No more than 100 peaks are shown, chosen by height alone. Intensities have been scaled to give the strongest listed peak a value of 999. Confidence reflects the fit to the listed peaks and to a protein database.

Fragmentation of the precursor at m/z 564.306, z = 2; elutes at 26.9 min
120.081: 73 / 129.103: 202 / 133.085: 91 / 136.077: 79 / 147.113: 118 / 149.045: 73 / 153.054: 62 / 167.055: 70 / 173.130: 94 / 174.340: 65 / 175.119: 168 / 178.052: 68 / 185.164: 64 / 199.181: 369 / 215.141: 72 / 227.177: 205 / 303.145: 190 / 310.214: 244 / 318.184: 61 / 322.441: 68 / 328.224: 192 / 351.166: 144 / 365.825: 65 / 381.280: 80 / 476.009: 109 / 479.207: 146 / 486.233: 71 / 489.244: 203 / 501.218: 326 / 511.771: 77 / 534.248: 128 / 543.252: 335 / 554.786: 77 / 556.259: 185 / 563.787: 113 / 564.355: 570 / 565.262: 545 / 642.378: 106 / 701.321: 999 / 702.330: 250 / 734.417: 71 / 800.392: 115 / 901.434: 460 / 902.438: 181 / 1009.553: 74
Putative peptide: ILTVPDAQDR, probability 99%
Modifications: none
Elemental formula: C48H82N14O17
Matched intensity: 45%
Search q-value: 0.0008
Residues the ladder does not order: P5-D6, A7-D9
Peak assignments:
175.119 → y1
489.244 → y4
701.321 → y6
351.166 → y6++
800.392 → y7
901.434 → y8
227.177 → b2
328.224 → b3
310.214 → b3-H2O
199.181 → a2
215.141 → LT internal
702.330 → y6 iso1
902.438 → y8 iso1

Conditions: The proteins were cleaved with trypsin. Measured on LTQ Orbitrap Elite (HCD).